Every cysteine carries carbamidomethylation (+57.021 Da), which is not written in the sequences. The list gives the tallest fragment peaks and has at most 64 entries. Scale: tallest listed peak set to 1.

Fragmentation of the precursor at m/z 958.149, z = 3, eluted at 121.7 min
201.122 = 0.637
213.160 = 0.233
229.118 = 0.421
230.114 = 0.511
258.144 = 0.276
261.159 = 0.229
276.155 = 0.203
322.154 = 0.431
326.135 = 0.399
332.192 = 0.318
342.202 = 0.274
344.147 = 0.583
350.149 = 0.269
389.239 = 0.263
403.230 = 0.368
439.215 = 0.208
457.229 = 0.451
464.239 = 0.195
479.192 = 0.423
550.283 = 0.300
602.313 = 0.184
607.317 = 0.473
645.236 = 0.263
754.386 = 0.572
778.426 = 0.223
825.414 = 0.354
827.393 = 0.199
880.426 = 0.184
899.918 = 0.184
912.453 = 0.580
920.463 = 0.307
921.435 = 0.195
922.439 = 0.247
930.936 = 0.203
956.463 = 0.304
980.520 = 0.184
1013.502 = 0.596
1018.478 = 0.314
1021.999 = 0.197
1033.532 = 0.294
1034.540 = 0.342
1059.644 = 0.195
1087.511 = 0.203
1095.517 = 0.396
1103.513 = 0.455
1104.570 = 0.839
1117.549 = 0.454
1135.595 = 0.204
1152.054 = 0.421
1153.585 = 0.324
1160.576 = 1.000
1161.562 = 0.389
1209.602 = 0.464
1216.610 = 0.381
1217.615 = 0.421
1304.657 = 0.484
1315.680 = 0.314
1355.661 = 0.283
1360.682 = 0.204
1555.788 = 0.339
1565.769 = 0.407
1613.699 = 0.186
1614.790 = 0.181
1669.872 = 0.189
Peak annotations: 276.155: y2, 389.239: y3, 778.426: y6, 1135.595: y10, 1355.661: y12, 899.918: y16(2+), 956.463: y17(2+), 1021.999: y18(2+), 1095.517: y19(2+), 1152.054: y20(2+), 229.118: b2, 344.147: b3, 457.229: b4, 258.144: y2-H2O, 326.135: b3-H2O, 439.215: b4-H2O, 1103.513: b20-H2O(2+), 201.122: a2, 342.202: internal-DLI
First choice: EVDLILFMINAEEGYGKGDEFIIEK
Probability correct: 99%
Modifications: none; Formula: C131H202N28O42S; Calculated monoisotopic mass: 2871.4252 Da; Matched intensity: 29%; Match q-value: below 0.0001; Species: Bacillus atrophaeus; Residues the ladder does not order: E1-V2, N10-E13, G14-Y15, G16-D19, E20-I22, E24-K25

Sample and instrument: In terms of species, the sample is from Bacillus atrophaeus ATCC 9372. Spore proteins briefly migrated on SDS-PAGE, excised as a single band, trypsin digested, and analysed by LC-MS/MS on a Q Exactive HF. Recorded for this sample: strain: ATCC 9372; material: spores; extract: SDS-PAGE single band, trypsin digest. The digest was prepared with trypsin. MS/MS acquired on Q Exactive HF.